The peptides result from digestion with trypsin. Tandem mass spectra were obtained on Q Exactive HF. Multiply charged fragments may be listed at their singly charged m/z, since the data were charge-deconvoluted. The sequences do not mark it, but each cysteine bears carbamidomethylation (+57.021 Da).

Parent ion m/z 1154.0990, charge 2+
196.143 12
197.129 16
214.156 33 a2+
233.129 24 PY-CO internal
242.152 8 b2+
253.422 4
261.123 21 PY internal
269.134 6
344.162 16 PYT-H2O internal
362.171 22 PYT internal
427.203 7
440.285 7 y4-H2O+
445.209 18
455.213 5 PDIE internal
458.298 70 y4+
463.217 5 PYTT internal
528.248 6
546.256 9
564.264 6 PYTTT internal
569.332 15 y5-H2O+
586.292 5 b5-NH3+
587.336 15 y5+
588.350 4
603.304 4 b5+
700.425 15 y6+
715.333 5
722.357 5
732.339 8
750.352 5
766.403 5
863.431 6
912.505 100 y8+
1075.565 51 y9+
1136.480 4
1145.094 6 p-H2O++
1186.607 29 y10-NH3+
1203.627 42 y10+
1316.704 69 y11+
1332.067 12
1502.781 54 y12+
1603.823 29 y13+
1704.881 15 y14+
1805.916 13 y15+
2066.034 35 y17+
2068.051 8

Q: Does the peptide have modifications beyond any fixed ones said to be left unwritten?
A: No modification to report.

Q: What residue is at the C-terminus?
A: K, lysine.

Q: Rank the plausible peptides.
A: QIPYTTTWIQYPDIEPTLK
Reliability: secure

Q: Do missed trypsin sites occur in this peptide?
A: There are none.